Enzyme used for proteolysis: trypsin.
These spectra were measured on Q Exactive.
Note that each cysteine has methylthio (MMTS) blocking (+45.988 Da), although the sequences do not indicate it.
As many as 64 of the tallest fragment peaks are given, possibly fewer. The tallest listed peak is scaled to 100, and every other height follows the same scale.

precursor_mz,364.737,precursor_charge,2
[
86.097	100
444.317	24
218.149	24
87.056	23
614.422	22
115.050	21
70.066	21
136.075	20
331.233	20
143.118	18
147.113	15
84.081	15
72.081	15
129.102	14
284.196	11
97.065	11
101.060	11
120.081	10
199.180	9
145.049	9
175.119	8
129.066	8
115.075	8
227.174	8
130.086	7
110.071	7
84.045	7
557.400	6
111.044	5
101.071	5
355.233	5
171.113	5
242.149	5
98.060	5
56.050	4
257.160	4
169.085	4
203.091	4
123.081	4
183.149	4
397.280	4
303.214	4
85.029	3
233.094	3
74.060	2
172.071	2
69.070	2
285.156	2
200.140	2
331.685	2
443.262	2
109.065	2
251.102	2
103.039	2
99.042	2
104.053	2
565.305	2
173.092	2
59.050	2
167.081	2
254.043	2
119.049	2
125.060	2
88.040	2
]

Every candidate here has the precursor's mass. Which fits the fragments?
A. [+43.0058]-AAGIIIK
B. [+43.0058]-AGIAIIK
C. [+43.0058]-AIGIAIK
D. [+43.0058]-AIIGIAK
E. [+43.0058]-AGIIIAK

Candidate E, [+43.0058]-AGIIIAK. Matching b and y ions: 3 for A, 7 for B, 6 for C, 5 for D and 9 for E.

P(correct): 0.85
Peak assignments:
m/z 147.113: y1 +K
m/z 218.149: y2 +A
m/z 331.233: y3 +I
m/z 444.317: y4 +I
m/z 557.400: y5 +I
m/z 614.422: y6 +G
m/z 115.050: b1 +[+43.0058]-A
m/z 172.071: b2 +G
m/z 285.156: b3 +I
m/z 129.102: y1-H2O
m/z 130.086: y1-NH3
m/z 200.140: y2-H2O
m/z 87.056: a1
m/z 257.160: a3
m/z 143.118: int GI-CO
m/z 171.113: int GI
m/z 199.180: int II-CO
m/z 227.174: int II
m/z 284.196: int GII
m/z 397.280: int GIII
m/z 84.081: imm K-NH3
m/z 86.097: imm L/I